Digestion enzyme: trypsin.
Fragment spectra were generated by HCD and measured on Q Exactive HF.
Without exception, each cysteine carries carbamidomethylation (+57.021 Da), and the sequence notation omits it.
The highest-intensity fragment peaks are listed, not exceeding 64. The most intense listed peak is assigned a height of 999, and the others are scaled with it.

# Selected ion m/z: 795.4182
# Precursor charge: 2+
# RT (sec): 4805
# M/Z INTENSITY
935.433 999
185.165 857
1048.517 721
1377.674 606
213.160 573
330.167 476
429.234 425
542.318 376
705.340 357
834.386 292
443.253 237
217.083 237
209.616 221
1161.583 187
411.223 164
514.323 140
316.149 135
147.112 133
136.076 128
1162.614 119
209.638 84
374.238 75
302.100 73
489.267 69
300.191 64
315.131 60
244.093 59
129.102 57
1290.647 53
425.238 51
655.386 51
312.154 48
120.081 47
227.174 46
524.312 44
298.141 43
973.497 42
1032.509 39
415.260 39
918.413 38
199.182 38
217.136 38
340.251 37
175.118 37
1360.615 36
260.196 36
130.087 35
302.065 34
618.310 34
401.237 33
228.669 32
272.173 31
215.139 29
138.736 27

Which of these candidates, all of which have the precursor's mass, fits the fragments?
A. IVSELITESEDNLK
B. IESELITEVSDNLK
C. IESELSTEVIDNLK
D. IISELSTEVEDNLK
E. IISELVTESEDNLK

IVSELITESEDNLK, choice A.

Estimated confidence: near certain
Fragment matches:
y_1: 147.112
y_2: 260.196
y_3: 374.238
y_4: 489.267
y_5: 618.310
y_6: 705.340
y_7: 834.386
y_8: 935.433
y_9: 1048.517
y_11: 1290.647
y_12: 1377.674
b_2: 213.160
b_3: 300.191
b_4: 429.234
b_5: 542.318
y_1-18: 129.102
y_1-17: 130.087
y_8-17: 918.413
b_4-18: 411.223
b_5-18: 524.312
a_2: 185.165
a_4: 401.237
a_5: 514.323
int. LI-28: 199.182
int. IT: 215.139
int. SE: 217.083
int. LI: 227.174
int. VSE-18: 298.141
int. SEL-18: 312.154
int. VSE: 316.149
int. SEL: 330.167
int. SELI: 443.253